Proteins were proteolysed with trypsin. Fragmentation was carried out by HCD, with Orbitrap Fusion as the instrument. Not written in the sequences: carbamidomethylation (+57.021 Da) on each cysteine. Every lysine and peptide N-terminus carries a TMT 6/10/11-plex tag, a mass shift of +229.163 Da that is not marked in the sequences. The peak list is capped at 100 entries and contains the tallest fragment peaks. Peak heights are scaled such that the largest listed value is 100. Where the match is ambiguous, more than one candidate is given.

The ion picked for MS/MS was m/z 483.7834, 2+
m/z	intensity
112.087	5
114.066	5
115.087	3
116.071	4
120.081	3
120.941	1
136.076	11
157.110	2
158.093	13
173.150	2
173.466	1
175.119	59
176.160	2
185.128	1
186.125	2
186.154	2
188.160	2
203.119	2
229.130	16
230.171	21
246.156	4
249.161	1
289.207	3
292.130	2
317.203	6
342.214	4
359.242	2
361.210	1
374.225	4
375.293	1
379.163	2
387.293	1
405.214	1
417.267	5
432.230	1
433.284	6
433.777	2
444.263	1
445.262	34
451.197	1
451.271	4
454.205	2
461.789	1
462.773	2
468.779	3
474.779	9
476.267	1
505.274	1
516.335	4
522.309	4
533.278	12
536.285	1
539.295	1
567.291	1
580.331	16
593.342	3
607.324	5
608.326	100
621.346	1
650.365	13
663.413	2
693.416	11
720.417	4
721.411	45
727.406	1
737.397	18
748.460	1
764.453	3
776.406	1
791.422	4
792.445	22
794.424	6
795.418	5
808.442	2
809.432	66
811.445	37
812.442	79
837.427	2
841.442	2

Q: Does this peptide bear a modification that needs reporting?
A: No, there is none to report.

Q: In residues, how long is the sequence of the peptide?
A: A total of 7 residues.

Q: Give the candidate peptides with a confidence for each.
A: SGAYIAR
Probability: 0.99

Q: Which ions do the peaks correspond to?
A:
112.087 immonium R-NH3
136.076 immonium Y
157.110 y1-H2O
158.093 y1-NH3
175.119 y1
185.128 int IA
229.130 y2-NH3
230.171 intact tag
246.156 y2
289.207 a1
292.130 int GAY
317.203 b1
342.214 y3-NH3
359.242 y3
374.225 b2
405.214 int GAYI
417.267 a3
445.262 b3
474.779 precursor-H2O^2+
505.274 y4-NH3
522.309 y4
580.331 a4
593.342 y5
608.326 b4
650.365 y6
693.416 a5
721.411 b5
764.453 a6
792.445 b6

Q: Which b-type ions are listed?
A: b1, b2, b3, b4, b5 and b6.